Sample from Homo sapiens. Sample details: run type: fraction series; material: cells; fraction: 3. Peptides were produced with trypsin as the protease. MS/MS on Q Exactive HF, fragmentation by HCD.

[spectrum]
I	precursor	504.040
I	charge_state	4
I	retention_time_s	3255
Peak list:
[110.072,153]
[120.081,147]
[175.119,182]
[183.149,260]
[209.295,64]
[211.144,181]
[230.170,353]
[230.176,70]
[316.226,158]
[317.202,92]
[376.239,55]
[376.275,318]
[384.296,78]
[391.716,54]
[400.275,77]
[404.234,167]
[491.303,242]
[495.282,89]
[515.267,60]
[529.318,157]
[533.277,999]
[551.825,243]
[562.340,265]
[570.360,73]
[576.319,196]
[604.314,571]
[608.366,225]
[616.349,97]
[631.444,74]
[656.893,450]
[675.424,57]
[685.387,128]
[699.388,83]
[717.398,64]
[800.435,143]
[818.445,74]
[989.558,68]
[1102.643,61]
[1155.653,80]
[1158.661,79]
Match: [TMT6plex]-SSEAPPLINEDVK[TMT6plex]R
Probability: 0.99
PTMs: a TMT 6/10/11-plex tag on the N-terminus and a TMT 6/10/11-plex tag on K13
Matched intensity: 64%
Protein: Dolichyl-diphosphooligosaccharide--protein glycosyltransferase subunit 1 (RPN1, P04843)
Location: 25-38
Organism: Homo sapiens
Order taken from the database: N9-D11, V12-K13
Peak assignments:
175.119	y1
183.149	internal PL-CO
211.144	internal PL
230.170	tag ion
316.226	y3²⁺
317.202	b1
376.239	a2
404.234	b2
495.282	y6²⁺
515.267	b3-H2O
533.277	b3
551.825	y7²⁺
576.319	a4
604.314	b4
608.366	y8²⁺
631.444	y3
656.893	y9²⁺
989.558	y6
1102.643	y7